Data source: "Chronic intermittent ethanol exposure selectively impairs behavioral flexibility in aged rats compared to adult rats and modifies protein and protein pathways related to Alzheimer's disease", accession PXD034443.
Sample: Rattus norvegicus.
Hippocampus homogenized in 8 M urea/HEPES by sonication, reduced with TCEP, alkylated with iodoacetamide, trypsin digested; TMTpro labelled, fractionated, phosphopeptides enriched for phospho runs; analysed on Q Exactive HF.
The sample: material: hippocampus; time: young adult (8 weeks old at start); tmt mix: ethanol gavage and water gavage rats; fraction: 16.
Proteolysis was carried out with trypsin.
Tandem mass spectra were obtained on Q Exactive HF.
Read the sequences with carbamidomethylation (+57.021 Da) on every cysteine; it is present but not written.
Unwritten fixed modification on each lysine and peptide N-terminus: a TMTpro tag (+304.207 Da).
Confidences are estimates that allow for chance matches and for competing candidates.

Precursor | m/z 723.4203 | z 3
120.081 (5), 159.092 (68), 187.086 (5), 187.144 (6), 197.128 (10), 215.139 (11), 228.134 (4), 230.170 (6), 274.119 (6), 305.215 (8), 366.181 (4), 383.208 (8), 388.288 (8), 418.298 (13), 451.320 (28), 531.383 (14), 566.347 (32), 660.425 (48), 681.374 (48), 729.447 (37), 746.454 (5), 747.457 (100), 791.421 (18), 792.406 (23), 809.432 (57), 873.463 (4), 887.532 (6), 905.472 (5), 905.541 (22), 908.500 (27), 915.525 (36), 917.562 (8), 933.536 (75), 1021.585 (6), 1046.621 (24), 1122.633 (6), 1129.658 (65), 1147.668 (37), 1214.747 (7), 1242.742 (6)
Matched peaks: b4 747.46, b5 933.54, imm W 159.09, b7-H2O 1129.66, y4 809.43, y3 681.37, b3 660.43, b7 1147.67, b4-H2O 729.45, b5-H2O 915.53, y2 566.35, y1 451.32, y5 908.50, b6 1046.62, y4-NH3 792.41, a5 905.54, y4-H2O 791.42, b2 531.38, b1 418.30, internal LT 215.14, internal LT-H2O 197.13, intact tag 305.22, y6 1021.59, y7 1122.63, internal LT-CO 187.14, internal SW 274.12, b8-H2O 1242.74, internal VQ 228.13
Likeliest peptide: LLESWLTLVQDDK
Confidence: 99%
PTMs: only the fixed ones | Elemental formula: C87[13C]14H164N18[15N]4O29 | Organism: Rattus norvegicus | Neutral mass: 2167.239 Da | Order taken from the database: none